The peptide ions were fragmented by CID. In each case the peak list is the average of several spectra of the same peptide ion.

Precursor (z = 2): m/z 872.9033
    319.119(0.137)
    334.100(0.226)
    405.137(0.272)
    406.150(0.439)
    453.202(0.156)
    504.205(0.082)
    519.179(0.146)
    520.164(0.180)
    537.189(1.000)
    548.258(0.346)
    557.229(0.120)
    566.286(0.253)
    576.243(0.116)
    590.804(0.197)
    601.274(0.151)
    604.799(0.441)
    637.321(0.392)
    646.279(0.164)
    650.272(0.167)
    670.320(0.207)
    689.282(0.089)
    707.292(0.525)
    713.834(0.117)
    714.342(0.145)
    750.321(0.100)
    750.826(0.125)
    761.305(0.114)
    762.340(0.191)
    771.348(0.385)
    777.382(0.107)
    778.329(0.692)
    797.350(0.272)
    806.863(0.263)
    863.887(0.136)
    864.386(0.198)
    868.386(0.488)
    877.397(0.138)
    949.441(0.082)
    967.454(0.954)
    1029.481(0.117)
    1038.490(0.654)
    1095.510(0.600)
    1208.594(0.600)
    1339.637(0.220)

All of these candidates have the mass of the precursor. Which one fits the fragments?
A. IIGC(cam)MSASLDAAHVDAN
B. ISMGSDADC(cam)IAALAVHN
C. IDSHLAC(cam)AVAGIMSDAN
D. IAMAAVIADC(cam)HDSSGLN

IDSHLAC(cam)AVAGIMSDAN, labeled C. Ion types: b and y; matched: 4 for A, 1 for B, 23 for C and 2 for D.

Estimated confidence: 99%
Interpreted peaks: 537.189: y5; 967.454: b9; 778.329: y8; 1038.490: b10; 1095.510: b11; 1208.594: b12; 707.292: y7; 868.386: b8; 604.799: b12++; 406.150: y4; 637.321: b6; 771.348: b15++; 548.258: b11++; 405.137: int(MSDA); 797.350: b7; 806.863: b16++; 566.286: b5; 334.100: int(MSD); 1339.637: b13; 670.320: b13++; 864.386: parent-H2O++ iso1; 762.340: b15-H2O++; 520.164: y5-NH3; 650.272: y6; 453.202: b4; 519.179: y5-H2O; 714.342: b14++ iso1; 877.397: y9; 319.119: y3; 863.887: parent-H2O++; 750.826: y15-NH3++ iso1; 713.834: b14++; 761.305: y8-NH3; 750.321: y15-NH3++; 689.282: y7-H2O; 949.441: b9-H2O